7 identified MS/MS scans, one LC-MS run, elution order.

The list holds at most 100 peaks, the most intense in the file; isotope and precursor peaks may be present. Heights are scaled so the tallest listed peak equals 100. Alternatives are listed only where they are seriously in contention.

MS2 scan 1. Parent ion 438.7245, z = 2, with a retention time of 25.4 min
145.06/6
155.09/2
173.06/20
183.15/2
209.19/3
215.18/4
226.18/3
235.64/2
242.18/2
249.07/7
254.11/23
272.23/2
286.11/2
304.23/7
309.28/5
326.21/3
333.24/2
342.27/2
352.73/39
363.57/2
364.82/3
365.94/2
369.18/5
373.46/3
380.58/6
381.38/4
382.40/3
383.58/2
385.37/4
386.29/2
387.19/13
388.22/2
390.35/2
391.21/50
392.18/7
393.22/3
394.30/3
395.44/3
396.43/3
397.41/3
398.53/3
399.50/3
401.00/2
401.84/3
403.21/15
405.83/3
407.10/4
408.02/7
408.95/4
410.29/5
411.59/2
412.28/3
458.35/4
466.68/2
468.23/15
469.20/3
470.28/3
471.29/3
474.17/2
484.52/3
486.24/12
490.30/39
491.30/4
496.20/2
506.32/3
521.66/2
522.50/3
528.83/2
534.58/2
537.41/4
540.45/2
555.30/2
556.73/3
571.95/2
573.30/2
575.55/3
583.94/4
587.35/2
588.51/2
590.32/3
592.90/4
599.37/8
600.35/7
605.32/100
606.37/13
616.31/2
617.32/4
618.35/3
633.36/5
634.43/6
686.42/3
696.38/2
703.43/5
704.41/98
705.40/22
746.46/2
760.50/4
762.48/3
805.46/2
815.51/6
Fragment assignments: 155.09 (b2-H2O), 173.06 (b2), 254.11 (b3-H2O), 272.23 (b3), 304.23 (y2), 352.73 (y6++), 369.18 (b4-H2O), 387.19 (b4), 388.22 (b4 13C), 391.21 (y3), 392.18 (y3 13C), 403.21 (y7++), 468.23 (b5-H2O), 469.20 (b5-H2O 13C), 486.24 (b5), 490.30 (y4), 491.30 (y4 13C), 555.30 (b6-H2O), 573.30 (b6), 587.35 (y5-H2O), 605.32 (y5), 606.37 (y5 13C), 704.41 (y6), 705.40 (y6 13C), 805.46 (y7)
What it could be:
1. ATVDVSER, 99%
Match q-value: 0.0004

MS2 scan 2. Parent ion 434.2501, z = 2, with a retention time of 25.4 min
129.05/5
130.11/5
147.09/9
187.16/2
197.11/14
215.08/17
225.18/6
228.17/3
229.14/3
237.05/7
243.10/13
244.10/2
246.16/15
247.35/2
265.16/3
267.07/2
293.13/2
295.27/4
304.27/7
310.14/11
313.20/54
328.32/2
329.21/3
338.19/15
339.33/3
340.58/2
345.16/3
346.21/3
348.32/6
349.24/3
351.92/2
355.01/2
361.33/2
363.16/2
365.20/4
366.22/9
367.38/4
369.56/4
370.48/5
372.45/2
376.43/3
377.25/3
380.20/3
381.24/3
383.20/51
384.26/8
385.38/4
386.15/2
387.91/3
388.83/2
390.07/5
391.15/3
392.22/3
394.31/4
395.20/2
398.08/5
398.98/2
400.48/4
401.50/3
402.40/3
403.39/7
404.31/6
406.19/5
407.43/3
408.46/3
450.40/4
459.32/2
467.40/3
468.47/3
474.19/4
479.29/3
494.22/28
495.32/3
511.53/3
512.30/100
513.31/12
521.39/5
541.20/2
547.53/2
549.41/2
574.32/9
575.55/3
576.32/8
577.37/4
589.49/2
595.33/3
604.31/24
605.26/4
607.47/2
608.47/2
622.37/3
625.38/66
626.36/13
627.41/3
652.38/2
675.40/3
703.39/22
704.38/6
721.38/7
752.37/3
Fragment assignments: 147.09 (y1), 215.08 (a2), 225.18 (b2-H2O), 228.17 (y2-H2O), 243.10 (b2), 246.16 (y2), 313.20 (y5++), 338.19 (b3-H2O), 366.22 (y3-NH3), 383.20 (y3), 384.26 (y3 13C), 494.22 (y4-H2O), 512.30 (y4), 513.31 (y4 13C), 604.31 (b5-H2O), 605.26 (b5-H2O 13C), 622.37 (b5), 625.38 (y5), 626.36 (y5 13C), 703.39 (b6-H2O), 704.38 (b6-H2O 13C)
What it could be:
1. EIIEHVK, 95%
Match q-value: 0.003

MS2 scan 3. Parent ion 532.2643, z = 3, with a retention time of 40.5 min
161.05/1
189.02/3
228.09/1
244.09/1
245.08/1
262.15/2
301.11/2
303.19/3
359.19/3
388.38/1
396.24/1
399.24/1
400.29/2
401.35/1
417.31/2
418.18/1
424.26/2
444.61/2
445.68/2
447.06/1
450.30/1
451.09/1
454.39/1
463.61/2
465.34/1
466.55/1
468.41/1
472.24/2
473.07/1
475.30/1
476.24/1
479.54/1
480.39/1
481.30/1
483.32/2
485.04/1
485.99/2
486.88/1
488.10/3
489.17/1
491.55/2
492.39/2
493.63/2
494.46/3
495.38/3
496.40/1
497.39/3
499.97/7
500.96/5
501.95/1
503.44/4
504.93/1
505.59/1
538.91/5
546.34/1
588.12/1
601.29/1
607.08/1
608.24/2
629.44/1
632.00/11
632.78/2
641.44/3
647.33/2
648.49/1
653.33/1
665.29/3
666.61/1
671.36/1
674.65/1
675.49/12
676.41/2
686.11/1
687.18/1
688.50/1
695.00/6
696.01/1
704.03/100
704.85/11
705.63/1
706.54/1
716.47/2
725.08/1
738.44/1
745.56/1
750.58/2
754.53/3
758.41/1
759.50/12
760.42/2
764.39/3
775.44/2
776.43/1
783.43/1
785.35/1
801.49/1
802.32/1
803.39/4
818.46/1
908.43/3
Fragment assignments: 189.02 (b2), 303.19 (y2), 495.38 (y8++), 538.91 (y9++), 632.00 (y10++), 647.33 (y5), 648.49 (y5 13C), 675.49 (y11++), 704.03 (y12++), 754.53 (y13++)
What it could be:
1. STGSWSTLQTQDRK, 98%
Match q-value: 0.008

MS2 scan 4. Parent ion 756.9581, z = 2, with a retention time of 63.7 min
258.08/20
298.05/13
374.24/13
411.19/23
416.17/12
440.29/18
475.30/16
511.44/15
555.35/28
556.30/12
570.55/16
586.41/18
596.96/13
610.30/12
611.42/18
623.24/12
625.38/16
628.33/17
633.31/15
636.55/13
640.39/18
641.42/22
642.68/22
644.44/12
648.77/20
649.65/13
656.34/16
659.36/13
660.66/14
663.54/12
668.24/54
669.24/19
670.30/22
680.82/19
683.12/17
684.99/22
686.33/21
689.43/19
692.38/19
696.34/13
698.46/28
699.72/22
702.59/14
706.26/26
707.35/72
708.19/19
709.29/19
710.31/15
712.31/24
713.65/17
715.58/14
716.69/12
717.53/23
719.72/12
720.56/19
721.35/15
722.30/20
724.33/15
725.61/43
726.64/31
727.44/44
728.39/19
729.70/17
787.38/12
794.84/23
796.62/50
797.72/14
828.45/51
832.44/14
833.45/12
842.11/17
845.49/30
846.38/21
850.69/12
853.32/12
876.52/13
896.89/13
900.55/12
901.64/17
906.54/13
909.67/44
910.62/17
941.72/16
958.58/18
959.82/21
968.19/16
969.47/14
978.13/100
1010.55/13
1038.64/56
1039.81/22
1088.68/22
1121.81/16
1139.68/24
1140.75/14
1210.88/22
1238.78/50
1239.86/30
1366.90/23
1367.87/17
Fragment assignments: 258.08 (b2 or y2-NH3), 374.24 (y3), 475.30 (y4), 555.35 (b5), 556.30 (b5 13C), 640.39 (a6), 668.24 (b6), 669.24 (b6 13C), 707.35 (b7-H2O), 708.19 (b7-H2O 13C), 717.53 (y6), 725.61 (b7), 796.62 (b8), 797.72 (b8 13C), 845.49 (y8), 846.38 (y8 13C), 909.67 (b9), 910.62 (b9 13C), 958.58 (y9), 1038.64 (b10), 1039.81 (b10 13C), 1139.68 (b11), 1140.75 (b11 13C), 1238.78 (b12), 1239.86 (b12 13C), 1366.90 (b13), 1367.87 (b13 13C)
What it could be:
1. TRVVVIGALETVQK, 99%
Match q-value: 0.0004

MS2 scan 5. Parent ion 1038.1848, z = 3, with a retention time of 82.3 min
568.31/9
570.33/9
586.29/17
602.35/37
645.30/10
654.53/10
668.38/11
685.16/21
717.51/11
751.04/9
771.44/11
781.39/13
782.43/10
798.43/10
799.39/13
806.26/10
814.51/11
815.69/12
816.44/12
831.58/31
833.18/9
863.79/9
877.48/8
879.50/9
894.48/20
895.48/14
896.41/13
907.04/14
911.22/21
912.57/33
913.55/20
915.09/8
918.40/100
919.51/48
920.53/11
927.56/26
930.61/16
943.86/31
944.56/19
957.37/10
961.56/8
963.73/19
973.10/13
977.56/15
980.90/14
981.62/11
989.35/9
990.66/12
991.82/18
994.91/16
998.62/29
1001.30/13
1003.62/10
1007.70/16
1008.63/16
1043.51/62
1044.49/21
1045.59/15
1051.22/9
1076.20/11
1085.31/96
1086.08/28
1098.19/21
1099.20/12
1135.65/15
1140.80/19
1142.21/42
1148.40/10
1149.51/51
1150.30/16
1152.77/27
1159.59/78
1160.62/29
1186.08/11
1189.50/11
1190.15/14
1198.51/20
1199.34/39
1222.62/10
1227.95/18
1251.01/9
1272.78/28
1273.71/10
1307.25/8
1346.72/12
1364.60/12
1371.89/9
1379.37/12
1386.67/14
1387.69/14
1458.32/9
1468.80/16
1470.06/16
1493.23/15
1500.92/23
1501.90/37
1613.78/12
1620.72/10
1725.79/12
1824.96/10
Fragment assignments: 570.33 (b5-H2O), 602.35 (y5), 751.04 (y13++), 799.39 (b7-NH3), 831.58 (y7), 915.09 (y16++), 918.40 (y8), 919.51 (y8 13C), 943.86 (y17++), 944.56 (b8), 977.56 (b18++), 1043.51 (b9), 1044.49 (b9 13C), 1085.31 (y20++), 1098.19 (b20++), 1149.51 (y21++), 1159.59 (y10), 1160.62 (y10 13C), 1198.51 (y22++ or b22++), 1272.78 (y11), 1273.71 (y11 13C), 1386.67 (y12), 1387.69 (y12 13C)
What it could be:
1. ISWNSEVQVPSGSLQNNIQLSNDQEVAR, 99%
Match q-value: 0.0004

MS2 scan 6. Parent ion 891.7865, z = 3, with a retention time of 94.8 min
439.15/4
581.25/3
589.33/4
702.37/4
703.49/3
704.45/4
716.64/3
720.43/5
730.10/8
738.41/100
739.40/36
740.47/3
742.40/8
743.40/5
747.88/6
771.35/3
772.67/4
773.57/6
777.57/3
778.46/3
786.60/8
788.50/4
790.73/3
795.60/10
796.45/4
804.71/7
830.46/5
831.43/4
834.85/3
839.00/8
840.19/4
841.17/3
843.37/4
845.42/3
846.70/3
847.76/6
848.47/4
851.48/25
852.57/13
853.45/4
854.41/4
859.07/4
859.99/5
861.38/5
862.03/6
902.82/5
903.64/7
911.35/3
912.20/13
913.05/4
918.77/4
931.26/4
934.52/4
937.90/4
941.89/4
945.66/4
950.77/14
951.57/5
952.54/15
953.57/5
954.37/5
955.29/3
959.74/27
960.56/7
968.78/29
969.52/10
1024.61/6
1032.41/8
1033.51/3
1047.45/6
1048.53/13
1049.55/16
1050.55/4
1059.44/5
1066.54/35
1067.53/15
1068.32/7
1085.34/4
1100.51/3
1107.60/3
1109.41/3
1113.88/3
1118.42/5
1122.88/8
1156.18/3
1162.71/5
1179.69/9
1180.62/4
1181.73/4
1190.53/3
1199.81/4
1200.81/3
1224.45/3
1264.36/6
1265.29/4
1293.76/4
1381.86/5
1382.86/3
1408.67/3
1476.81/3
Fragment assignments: 439.15 (y3), 589.33 (b5), 702.37 (b6), 720.43 (y6-H2O), 738.41 (y6), 739.40 (y6 13C), 795.60 (b14-H2O++), 830.46 (b7), 851.48 (y7), 852.57 (y7 13C), 912.20 (b16++), 934.52 (y8-H2O), 952.54 (y8), 953.57 (y8 13C), 959.74 (b17-H2O++), 968.78 (b17++), 1032.41 (b9), 1033.51 (b9 13C), 1048.53 (y9-H2O), 1049.55 (y9-NH3), 1050.55 (y9-NH3 13C), 1066.54 (y9), 1179.69 (y10), 1180.62 (y10 13C), 1293.76 (y22++)
What it could be:
1. SRDVMLQTTFLDSINTLPTTYEK, 99%
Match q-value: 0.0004

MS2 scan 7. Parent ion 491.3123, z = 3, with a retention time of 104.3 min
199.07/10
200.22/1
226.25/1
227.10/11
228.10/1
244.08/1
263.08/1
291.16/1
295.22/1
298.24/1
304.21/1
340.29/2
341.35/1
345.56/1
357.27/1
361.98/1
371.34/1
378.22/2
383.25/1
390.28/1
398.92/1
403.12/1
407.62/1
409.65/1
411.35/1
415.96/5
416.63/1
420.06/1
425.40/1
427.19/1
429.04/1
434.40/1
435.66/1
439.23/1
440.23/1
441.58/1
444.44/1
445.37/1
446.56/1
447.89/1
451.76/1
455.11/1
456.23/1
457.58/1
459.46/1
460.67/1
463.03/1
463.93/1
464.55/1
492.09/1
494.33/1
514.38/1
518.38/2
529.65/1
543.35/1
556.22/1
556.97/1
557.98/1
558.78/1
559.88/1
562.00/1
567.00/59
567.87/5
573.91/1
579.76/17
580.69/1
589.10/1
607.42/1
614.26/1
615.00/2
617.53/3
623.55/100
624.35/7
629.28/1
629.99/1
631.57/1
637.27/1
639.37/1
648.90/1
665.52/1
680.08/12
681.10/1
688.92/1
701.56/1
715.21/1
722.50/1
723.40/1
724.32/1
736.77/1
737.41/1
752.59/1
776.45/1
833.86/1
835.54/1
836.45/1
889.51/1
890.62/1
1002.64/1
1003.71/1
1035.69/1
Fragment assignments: 199.07 (a2), 227.10 (b2 or y2-NH3), 415.96 (y11+++), 567.00 (y10++), 623.55 (y11++), 680.08 (y12++)
What it could be:
1. LLLPSLLDLHLPK, 99%
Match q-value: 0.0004

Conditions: enzyme=trypsin. Acquired on LTQ Orbitrap Velos with CID. Fragment m/z values are accurate only to about 0.5.